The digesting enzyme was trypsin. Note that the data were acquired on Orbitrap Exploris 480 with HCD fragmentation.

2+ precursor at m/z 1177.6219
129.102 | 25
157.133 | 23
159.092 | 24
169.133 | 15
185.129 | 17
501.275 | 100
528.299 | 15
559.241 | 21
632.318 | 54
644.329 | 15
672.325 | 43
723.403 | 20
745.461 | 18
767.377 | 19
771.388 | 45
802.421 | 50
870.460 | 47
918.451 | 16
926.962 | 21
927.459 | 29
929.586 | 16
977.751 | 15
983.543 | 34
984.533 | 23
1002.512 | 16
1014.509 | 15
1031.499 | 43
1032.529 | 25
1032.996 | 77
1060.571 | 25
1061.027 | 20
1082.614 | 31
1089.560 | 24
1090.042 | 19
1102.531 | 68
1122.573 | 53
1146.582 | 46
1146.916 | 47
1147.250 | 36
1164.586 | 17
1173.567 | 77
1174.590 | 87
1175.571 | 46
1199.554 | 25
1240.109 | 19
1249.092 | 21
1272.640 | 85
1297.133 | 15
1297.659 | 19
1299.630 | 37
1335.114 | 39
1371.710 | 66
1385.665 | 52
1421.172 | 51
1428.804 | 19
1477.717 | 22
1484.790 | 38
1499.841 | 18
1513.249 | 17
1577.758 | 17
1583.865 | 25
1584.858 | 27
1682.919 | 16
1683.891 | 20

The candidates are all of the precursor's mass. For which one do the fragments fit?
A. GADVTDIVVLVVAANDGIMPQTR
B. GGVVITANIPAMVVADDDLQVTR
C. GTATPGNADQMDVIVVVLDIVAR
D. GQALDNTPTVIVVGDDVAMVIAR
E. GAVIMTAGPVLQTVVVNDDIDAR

A = GADVTDIVVLVVAANDGIMPQTR.

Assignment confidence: 99%
Annotated peaks:
501.275: y4
559.241: b6
632.318: y5
644.329: a7
672.325: b7
771.388: b8
802.421: y7
870.460: b9
983.543: b10
1031.499: y9
1082.614: b11
1102.531: y10
1173.567: y11
1272.640: y12
1371.710: y13
1484.790: y14
1583.865: y15
1584.858: y15 isotope
1682.919: y16